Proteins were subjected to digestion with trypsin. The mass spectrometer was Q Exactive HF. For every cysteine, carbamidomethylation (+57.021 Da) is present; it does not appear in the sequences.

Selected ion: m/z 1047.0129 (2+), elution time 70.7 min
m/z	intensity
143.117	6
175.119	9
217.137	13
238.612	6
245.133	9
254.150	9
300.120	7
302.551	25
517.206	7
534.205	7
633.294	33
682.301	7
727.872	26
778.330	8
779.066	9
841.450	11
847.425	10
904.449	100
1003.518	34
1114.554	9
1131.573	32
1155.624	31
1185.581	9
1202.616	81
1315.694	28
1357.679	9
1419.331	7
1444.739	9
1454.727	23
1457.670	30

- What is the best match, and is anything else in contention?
  MISTSEEIAQVGTISANGER
ID confidence: 99%
Other contenders: none in contention

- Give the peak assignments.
    175.119 y1
  217.137 a2
  245.133 b2
  633.294 y6
  778.330 b7
  847.425 y8
  904.449 y9
  1003.518 y10
  1114.554 y11-NH3
  1131.573 y11
  1185.581 y12-NH3
  1202.616 y12
  1315.694 y13
  1444.739 y14